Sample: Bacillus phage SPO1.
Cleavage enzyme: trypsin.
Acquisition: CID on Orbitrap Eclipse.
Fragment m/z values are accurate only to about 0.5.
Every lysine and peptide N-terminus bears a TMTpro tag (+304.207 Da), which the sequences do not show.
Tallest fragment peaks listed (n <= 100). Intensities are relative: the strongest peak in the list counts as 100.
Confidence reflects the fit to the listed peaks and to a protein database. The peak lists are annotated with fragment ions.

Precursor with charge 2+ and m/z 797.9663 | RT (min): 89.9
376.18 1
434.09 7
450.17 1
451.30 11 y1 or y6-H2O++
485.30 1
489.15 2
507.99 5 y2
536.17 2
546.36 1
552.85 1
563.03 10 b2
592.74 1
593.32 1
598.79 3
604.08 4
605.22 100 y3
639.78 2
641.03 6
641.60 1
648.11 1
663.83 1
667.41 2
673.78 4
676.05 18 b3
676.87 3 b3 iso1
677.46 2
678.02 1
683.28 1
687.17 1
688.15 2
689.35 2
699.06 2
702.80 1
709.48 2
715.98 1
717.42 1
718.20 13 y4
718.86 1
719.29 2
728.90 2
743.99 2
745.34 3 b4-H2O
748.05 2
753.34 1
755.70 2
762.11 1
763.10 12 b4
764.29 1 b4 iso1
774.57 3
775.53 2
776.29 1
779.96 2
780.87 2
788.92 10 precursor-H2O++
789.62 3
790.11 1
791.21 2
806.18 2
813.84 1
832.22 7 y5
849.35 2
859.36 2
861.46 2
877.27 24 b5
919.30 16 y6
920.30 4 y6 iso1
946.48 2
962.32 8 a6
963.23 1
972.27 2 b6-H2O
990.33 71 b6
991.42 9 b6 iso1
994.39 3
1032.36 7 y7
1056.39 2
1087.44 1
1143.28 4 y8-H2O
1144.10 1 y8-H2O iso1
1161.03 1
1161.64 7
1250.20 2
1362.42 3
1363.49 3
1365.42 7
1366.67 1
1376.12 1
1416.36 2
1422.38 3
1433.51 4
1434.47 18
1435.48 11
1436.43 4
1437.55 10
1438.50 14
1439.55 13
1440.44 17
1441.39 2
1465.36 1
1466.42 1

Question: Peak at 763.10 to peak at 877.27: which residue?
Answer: Between the peaks lies a gap of 114.17, matching asparagine (N), for which the residue mass is 114.04.

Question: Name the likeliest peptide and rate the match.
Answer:
* EEISNLPGK: very high, 99%

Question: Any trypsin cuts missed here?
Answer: No.

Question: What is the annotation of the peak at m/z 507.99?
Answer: The ion y2 accounts for m/z 507.99: the last 2 residues (GK), charge 1+.

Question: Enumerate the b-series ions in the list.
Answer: b2, b3, b4, b5 and b6.